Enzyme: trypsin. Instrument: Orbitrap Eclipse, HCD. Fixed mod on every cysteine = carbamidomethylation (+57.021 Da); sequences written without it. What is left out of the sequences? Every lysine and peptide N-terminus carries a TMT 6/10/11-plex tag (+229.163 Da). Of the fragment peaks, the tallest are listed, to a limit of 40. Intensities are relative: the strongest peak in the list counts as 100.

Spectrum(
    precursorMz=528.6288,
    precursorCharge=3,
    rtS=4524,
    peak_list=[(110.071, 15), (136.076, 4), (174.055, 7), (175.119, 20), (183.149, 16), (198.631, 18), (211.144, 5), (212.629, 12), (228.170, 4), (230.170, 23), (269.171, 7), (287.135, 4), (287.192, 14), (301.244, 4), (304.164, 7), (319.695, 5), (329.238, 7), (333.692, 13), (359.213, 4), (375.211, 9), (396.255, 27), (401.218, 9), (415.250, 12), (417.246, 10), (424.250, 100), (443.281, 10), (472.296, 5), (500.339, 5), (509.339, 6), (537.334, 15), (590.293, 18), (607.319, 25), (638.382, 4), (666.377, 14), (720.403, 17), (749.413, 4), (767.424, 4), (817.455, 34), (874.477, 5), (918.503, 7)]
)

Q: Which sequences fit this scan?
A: GHLETPIW[Trp->Kynurenin]IER
Confidence in the match: 90%

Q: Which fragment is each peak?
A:
  110.071 immonium H
  175.119 y_1
  183.149 int. PI-CO
  211.144 int. PI
  212.629 b_2²⁺
  230.170 cleaved tag
  269.171 b_3²⁺
  287.135 y_2-NH3
  287.192 b_1
  304.164 y_2
  333.692 b_4²⁺
  375.211 b_5-H2O²⁺
  396.255 a_2
  401.218 int. PIW[Trp->Kynurenin]
  417.246 y_3
  424.250 b_2
  509.339 a_3
  537.334 b_3
  590.293 y_4-NH3
  607.319 y_4
  638.382 a_4
  666.377 b_4
  720.403 y_5
  749.413 b_5-H2O
  767.424 b_5
  817.455 y_6
  918.503 y_7

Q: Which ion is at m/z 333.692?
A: m/z 333.692 corresponds to b_4²⁺, i.e. the first 4 residues (GHLE), charge 2+.

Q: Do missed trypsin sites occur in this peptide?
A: No.

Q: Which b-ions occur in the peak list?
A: b1, b2, b3, b4 and b5.

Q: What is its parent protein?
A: Neutral alpha-glucosidase AB (Ganab, Q8BHN3), residues 881 to 891.